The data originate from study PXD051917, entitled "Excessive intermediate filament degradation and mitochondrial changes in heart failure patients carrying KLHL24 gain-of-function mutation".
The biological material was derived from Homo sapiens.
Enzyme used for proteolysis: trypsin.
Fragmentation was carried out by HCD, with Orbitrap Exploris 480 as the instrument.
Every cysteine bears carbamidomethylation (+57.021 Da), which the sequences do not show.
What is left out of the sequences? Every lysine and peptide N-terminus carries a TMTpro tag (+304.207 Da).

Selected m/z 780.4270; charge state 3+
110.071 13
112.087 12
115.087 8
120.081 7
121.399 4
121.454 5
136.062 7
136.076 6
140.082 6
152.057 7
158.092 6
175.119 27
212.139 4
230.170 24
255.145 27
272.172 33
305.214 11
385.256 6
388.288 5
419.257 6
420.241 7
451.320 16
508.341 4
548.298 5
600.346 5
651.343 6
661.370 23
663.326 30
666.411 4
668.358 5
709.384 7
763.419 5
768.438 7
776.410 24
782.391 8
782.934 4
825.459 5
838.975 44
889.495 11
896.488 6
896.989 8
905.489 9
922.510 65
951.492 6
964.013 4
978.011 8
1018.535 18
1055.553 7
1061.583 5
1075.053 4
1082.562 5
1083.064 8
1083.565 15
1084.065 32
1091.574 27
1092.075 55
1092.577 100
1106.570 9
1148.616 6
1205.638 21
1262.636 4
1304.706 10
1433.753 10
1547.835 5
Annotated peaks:
m/z 175.119: y1
m/z 272.172: y2
m/z 385.256: y3
m/z 600.346: y5
m/z 768.438: y7
m/z 825.459: y8
m/z 922.510: y9
m/z 661.370: y13^2
m/z 838.975: y16^2
m/z 896.488: y17^2
m/z 419.257: b1
m/z 548.298: b2
m/z 663.326: b3
m/z 776.410: b4
m/z 889.495: b5
m/z 1018.535: b6
m/z 709.384: b10^2
m/z 978.011: b16^2
m/z 158.092: y1-NH3
m/z 255.145: y2-NH3
m/z 905.489: y9-NH3
m/z 1061.583: y10-NH3
m/z 1148.616: y11-NH3
m/z 1205.638: y12-NH3
m/z 1304.706: y13-NH3
m/z 1433.753: y14-NH3
m/z 112.087: immonium R-NH3
m/z 305.214: cleaved tag
m/z 896.989: y17^2+i
Peptide call: NEDLLEVGSRPGPASQLPR
Match confidence: 0.99
PTMs: only the fixed ones
Precursor mass error: +1.1 ppm
Intensity explained: 51%
Backbone bonds with an ion: 13 of 18
From protein: 28S rRNA (cytosine-C(5))-methyltransferase (NSUN5, Q96P11)
Location: 118-136
Organism: Homo sapiens
Observed mass: 2338.259 Da
Stretches of unproven order: V7-R10, P13-A14, S15-Q16